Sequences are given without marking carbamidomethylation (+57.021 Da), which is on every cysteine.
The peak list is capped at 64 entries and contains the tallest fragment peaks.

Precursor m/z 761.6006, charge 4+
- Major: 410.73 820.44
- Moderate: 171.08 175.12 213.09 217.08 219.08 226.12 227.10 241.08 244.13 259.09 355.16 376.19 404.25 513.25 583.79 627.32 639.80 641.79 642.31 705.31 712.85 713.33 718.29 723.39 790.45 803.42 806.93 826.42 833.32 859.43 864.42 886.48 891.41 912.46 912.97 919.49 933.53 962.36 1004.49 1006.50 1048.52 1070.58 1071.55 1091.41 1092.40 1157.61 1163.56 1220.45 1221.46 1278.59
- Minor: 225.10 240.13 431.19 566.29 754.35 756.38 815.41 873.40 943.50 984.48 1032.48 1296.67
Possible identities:
#1 KDESEEDEEEPDFAVHSHLPPLHSNR - 99%
Modified residues: none; Calculated mass: 3042.3591 Da; Mass error: +4.6 ppm; Matched intensity: 57%; Cleavages seen: 14 of 25; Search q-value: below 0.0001; Measured neutral mass: 3042.373 Da
Marked peaks: 175.12 = y1 | 213.09 = PD internal | 217.08 = ES internal | 225.10 = HS internal | 226.12 = b2-H2O | 227.10 = b2-NH3 | 241.08 = EE-H2O internal | 244.13 = b2 | 259.09 = EE internal | 355.16 = b3-H2O | 376.19 = y3 | 410.73 = y7^2 | 431.19 = PDFA internal | 513.25 = y4 | 718.29 = b6 | 723.39 = y6 | 803.42 = y7-NH3 | 820.44 = y7 | 833.32 = b7 | 912.46 = y16^2 | 912.97 = y16^2 isotope | 933.53 = y8 | 962.36 = b8 | 1070.58 = y9 | 1091.41 = b9 | 1157.61 = y10 | 1163.56 = y20^2 | 1220.45 = b10 | 1221.46 = b10 isotope

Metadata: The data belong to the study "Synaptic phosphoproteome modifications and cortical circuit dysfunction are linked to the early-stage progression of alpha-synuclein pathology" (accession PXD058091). Species: Mus musculus. Proteolysis: trypsin. The fragmentation method was HCD, and the measurements were made on Orbitrap Fusion Lumos.